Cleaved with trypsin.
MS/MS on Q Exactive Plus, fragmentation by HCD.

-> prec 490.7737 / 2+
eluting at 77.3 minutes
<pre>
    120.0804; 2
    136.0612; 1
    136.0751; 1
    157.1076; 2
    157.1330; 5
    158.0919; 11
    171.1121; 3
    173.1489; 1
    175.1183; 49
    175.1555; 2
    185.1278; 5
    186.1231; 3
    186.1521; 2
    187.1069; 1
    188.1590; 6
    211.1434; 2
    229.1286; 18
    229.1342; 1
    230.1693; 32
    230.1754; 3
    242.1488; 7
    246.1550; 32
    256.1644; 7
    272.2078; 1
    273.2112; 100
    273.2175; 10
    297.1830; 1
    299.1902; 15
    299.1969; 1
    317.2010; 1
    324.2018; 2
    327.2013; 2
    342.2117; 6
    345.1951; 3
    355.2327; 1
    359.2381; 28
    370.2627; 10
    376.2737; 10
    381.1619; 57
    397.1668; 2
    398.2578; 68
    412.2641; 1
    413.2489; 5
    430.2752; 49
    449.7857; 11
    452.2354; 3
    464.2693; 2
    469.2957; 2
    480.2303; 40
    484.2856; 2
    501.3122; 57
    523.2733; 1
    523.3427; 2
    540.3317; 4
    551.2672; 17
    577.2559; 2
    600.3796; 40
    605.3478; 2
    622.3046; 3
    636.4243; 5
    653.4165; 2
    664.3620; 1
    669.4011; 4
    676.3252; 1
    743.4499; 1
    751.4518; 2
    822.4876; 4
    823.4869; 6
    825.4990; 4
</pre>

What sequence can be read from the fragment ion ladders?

Charge 2+ and m/z 490.7737 put the neutral mass of the precursor at 979.533 Da.

Reading from the C-terminal end, the y series starts at water plus a proton (19.018):
y1 175.1183: +156.1005 = R
y2 246.1550: +71.0367 = A
y3 359.2381: +113.0831 = L/I
y4 430.2752: +71.0371 = A
y5 501.3122: +71.0370 = A
y6 600.3796: +99.0674 = V
Remaining mass between the last y ion and MH+: 380.16 = C(+47.98) with the terminal +229.16

b ladder, starting at 1.007 for a proton, read from the N-terminus:
b1 381.1619: +380.1546 = C(+47.98) with the terminal +229.16
b2 480.2303: +99.0684 = V
b3 551.2672: +71.0369 = A
b4 622.3046: +71.0374 = A
Whole peptide (MH+, less water) minus the last b ion: 340.22 = a gap of unknown composition

It matches (+229.16)-C(+47.98)VAALAR, which is 979.532 Da by calculation. The steps do not tell L from I, so the letters chosen there are not shown by the ladders.

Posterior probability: 90%
Marked peaks:
* 175.1183 = y1+
* 246.1550 = y2+
* 359.2381 = y3+
* 430.2752 = y4+
* 501.3122 = y5+
* 600.3796 = y6+
* 381.1619 = b1+
* 480.2303 = b2+
* 551.2672 = b3+
* 622.3046 = b4+
* 157.1076 = y1-H2O+
* 158.0919 = y1-NH3+
* 229.1286 = y2-NH3+
* 342.2117 = y3-NH3+
* 412.2641 = y4-H2O+
* 413.2489 = y4-NH3+
* 484.2856 = y5-NH3+
* 452.2354 = a2+
* 523.2733 = a3+
* 157.1330 = internal-AL-CO
* 171.1121 = internal-VA
* 185.1278 = internal-AL
* 242.1488 = internal-VAA
* 256.1644 = internal-AAL
* 327.2013 = internal-AALA
* 355.2327 = internal-VAAL
* 230.1693 = tag ion